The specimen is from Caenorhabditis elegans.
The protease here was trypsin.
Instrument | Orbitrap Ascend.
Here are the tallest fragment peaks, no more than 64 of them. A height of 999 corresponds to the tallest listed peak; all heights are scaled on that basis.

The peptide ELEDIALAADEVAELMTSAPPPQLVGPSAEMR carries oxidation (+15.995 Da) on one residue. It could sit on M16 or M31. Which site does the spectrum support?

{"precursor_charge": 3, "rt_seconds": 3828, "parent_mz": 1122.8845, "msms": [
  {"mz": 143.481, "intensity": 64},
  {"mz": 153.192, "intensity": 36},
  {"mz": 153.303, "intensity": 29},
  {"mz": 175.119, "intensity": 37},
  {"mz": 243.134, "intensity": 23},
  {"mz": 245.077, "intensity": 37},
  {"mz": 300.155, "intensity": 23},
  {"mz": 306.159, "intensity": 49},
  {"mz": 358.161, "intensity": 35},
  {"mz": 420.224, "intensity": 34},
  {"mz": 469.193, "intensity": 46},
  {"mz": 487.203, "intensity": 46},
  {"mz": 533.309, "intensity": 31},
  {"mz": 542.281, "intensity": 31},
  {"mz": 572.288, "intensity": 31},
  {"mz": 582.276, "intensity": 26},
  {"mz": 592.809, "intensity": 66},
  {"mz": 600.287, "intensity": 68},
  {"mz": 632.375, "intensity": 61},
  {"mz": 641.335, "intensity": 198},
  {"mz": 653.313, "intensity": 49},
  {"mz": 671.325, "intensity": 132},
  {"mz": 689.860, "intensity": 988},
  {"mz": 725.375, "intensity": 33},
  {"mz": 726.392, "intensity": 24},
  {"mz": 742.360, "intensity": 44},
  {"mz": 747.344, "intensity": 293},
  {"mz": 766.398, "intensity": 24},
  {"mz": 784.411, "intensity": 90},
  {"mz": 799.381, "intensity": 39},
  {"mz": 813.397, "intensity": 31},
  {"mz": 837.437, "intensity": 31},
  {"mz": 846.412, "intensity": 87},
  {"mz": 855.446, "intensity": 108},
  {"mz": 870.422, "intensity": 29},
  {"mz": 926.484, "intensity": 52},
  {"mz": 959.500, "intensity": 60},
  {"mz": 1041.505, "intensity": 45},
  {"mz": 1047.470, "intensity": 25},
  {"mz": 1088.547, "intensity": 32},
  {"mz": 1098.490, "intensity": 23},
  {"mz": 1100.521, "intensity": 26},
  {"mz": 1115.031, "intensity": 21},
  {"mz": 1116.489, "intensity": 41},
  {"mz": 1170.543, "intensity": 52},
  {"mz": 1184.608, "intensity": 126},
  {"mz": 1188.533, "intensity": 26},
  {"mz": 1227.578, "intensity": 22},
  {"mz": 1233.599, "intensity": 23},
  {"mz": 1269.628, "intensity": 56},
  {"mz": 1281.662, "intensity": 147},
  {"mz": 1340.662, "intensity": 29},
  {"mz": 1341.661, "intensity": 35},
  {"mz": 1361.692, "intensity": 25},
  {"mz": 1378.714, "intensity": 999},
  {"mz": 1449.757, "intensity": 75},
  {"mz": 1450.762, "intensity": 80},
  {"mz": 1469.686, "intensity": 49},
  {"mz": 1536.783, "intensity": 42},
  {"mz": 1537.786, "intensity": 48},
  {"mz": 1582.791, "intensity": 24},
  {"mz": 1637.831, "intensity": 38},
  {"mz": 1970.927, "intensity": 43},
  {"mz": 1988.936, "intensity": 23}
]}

ELEDIALAADEVAELM[Oxidation]TSAPPPQLVGPSAEMR, with M16 as the site. The fragment evidence, y13++ at 689.860, y7 at 747.344 and y13 at 1378.714, agrees with M16 but not with M31.

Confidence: 99%
Fragment matches:
175.119: y1
306.159: y2
747.344: y7
846.412: y8
959.500: y9
1184.608: y11
592.809: y11++
1281.662: y12
641.335: y12++
1378.714: y13
689.860: y13++
1449.757: y14
725.375: y14++
1536.783: y15
1637.831: y16
243.134: b2
487.203: b4
600.287: b5
671.325: b6
784.411: b7
855.446: b8
926.484: b9
1041.505: b10
1170.543: b11
1269.628: b12
1340.662: b13
1582.791: b15
1988.936: b19
1361.692: y13-NH3
469.193: b4-H2O
582.276: b5-H2O
653.313: b6-H2O
766.398: b7-H2O
837.437: b8-H2O
1970.927: b19-H2O
572.288: a5
245.077: internal ED
300.155: internal DIA
358.161: internal LED
420.224: internal PPPQ
533.309: internal PPPQL
632.375: internal PPPQLV
1341.661: b13 isotope
1450.762: y14 isotope
1537.786: y15 isotope